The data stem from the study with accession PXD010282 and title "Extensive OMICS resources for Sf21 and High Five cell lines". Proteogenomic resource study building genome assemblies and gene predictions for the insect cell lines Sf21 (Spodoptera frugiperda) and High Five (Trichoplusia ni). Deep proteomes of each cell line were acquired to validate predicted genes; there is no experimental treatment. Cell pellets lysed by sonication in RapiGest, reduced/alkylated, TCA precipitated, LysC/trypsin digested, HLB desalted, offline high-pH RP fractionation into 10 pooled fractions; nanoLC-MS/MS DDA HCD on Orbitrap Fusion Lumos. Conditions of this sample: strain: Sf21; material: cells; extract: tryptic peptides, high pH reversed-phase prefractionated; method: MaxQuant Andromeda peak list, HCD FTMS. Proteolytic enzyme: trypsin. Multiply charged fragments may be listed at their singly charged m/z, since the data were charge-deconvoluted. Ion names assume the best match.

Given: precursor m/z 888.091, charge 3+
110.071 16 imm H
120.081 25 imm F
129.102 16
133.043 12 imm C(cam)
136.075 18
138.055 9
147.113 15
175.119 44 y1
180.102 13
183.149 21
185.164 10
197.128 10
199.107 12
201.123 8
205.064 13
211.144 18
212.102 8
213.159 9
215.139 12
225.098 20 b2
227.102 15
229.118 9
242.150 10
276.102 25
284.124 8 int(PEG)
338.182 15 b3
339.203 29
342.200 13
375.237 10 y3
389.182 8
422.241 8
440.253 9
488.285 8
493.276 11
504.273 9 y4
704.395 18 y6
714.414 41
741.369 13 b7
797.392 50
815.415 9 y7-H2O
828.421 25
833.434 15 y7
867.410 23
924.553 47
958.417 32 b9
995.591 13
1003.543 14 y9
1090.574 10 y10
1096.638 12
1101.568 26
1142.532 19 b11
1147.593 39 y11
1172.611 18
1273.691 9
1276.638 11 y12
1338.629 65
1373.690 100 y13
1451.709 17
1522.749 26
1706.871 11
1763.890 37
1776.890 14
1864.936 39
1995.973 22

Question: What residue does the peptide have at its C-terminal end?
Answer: R = arginine.

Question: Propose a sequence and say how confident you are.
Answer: SHLFANAGC(cam)LAM(ox)PEGSGLESLESLR
Probability correct: 0.99
Alternative assignments: none found

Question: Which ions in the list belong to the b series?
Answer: b2, b3, b7, b9 and b11.

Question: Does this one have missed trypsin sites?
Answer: Count: 0.

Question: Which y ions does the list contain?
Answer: y1, y3, y4, y6, y7, y9, y10, y11, y12 and y13.

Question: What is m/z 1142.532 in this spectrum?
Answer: The peak at m/z 1142.532 is b11: the first 11 residues (SHLFANAGCLA), charge 1+.